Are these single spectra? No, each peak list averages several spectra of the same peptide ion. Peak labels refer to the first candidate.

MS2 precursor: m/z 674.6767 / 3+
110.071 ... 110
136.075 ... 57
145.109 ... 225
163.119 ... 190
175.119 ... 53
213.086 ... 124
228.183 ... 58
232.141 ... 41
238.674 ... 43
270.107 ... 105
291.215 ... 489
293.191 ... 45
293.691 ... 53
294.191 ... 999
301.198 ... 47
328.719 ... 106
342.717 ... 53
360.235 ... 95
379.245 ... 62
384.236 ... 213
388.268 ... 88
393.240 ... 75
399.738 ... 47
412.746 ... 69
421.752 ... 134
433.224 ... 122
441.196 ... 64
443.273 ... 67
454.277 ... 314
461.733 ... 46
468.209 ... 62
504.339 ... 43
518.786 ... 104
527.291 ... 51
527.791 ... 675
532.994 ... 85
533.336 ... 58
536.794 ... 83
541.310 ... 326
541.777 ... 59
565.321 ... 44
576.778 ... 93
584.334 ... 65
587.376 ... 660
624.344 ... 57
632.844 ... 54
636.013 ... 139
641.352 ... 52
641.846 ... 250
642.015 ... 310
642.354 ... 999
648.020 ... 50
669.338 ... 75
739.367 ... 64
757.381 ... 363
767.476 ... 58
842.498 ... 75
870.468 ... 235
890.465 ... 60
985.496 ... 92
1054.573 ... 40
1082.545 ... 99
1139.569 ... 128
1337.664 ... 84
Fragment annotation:
ion	m/z
b3-H3PO4++	294.19
y4+	642.35
b8-H3PO4++	527.79
b3-H3PO4+	587.38
y1+	291.22
y5+	757.38
y3+	541.31
y2+	454.28
prec-H3PO4+++	642.02
b10-H3PO4++	641.85
y6+	870.47
intact tag	145.11
b6-H3PO4++	421.75
y9+	1139.57
int. PD	213.09
b5-H2O++	433.22
int. GPD	270.11
y8+	1082.55
b8++	576.78
y7+	985.50
y11+	1337.66
y11++	669.34
b6-H3PO4+	842.50
b5-H3PO4++	393.24
b9-H3PO4++	584.33
int. PDLD	441.20
y5-H2O+	739.37
int. PTGPD	468.21
y8++	541.78
immonium Y	136.08
y4-H2O+	624.34
b4-H3PO4++	342.72
b6-H2O++	461.73
b2+	504.34
b1+	232.14
b8-H3PO4+	1054.57
Peptide: [+144.1021]-SK[+144.1021]T[+79.9663]PTGPDLDTSYK[+144.1021] [0.98]
Modifications: an iTRAQ 4-plex tag on the N-terminus, an iTRAQ 4-plex tag on K2, phosphorylation on T3 and an iTRAQ 4-plex tag on K14
Chemical formula: C77[13C]9H141N19[15N]3O31P
Monoisotopic mass: 2021.0084 Da
Explained intensity: 78%
Backbone bonds with an ion: 12 of 13
Source protein: Nesprin-1 (Syne1, Q6ZWR6)
Residues: 8361-8374
Stretches of unproven order: P4-T5

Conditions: Origin (species): Mus musculus. These are HCD spectra.